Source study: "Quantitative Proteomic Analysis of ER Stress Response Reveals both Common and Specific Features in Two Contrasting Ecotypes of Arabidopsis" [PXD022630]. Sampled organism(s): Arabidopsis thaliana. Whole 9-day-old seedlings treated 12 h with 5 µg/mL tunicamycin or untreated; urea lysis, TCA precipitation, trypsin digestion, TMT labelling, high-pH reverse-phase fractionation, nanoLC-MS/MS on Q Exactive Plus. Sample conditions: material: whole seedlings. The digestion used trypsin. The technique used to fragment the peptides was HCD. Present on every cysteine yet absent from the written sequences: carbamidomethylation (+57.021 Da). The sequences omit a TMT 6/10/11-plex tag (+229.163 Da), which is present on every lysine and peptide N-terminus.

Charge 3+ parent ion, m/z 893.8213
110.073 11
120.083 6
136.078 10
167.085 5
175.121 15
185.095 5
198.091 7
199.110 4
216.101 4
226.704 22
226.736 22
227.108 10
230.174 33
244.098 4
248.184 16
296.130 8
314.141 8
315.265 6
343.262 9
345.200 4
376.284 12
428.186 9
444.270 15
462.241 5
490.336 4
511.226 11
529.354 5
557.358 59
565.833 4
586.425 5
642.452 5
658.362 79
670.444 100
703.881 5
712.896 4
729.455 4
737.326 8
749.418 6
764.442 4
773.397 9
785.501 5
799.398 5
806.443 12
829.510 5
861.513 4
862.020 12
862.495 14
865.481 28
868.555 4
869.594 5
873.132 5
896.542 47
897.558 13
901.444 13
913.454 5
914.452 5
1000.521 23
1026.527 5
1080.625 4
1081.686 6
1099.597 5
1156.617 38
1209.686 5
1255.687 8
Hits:
1. DVLIPEPSENTVGVVQDPVSAER (99%)
Mods: only the fixed ones; Bond coverage: 16 of 22; Neutral mass: 2678.442 Da; Stretches of unproven order: P5-E6, P7-S8, N10-T11, P18-V19, S20-E22
Ions assigned: 670.444 [b4]; 658.362 [y6]; 557.358 [b3]; 896.542 [b6]; 1156.617 [y11]; 230.174 [intact tag]; 1000.521 [y9]; 175.121 [y1]; 444.270 [b2]; 897.558 [b6 M+1]; 901.444 [y8]; 227.108 [internal-PE]; 428.186 [internal-PSEN]; 773.397 [y7]; 314.141 [internal-EPS]; 1255.687 [y12]; 296.130 [internal-EPS-H2O]; 198.091 [internal-NT-H2O]; 1099.597 [y10]; 1209.686 [b9]; 529.354 [a3]; 462.241 [y4]; 185.095 [internal-PS]; 167.085 [internal-PS-H2O]; 642.452 [a4]; 216.101 [internal-NT]; 868.555 [a6]; 345.200 [b1]; 244.098 [internal-EN]; 199.110 [internal-PE-CO]; 1080.625 [b8]